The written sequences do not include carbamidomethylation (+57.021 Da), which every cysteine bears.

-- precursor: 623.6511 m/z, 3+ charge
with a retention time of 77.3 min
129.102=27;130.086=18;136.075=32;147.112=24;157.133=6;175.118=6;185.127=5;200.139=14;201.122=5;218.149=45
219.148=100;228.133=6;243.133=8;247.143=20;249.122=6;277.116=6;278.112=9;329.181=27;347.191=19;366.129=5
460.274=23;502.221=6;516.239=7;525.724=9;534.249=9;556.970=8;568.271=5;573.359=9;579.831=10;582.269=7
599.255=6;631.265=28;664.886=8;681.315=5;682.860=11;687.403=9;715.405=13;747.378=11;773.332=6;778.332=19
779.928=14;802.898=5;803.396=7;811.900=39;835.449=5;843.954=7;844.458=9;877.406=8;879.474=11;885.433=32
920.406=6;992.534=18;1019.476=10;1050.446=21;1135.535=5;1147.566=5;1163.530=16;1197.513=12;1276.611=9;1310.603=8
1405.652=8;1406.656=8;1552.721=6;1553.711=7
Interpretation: VFEETRDAAYNIIEAK, very high
Precursor mass error: -0.1 ppm; Intensity explained: 64%; Bond coverage: 12 of 15; Neutral mass: 1867.931 Da; Order not shown by the fragments: T5-D7
Fragment ions: a2 219.148, y2 218.149, y14^2 811.900, immonium Y 136.075, y15^2 885.433, y1-18 129.102, y3-18 329.181, y1 147.112, y4 460.274, b2 247.143, y3 347.191, y9 992.534, y1-17 130.086, y2-18 200.139, y13^2 747.378, y12^2 682.860, b9 1019.476, y6 687.403, y5 573.359, internal YN 278.112, b7 877.406, internal IE 243.133, internal EETR 516.239, y14-17^2 803.396, internal FE 277.116, internal NI 228.133, internal ETRD 502.221, internal FE-28 249.122, y2-17 201.122, y14-18^2 802.898

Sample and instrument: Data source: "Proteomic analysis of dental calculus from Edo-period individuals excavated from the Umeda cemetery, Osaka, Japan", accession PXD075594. Palaeoproteomic analysis of dental calculus from premodern commoners buried in an urban cemetery, used to identify dietary proteins and assess the accessibility of food items. Calculus from each individual was extracted separately, and EDTA and pellet fractions were analysed by LC-MS/MS alongside bone collagen stable isotope analysis. Experimental condition: organism: Homo sapiens; material: dental calculus (archaeological). Enzyme used for proteolysis: trypsin. Fragmentation by HCD; spectra measured on Q Exactive Plus.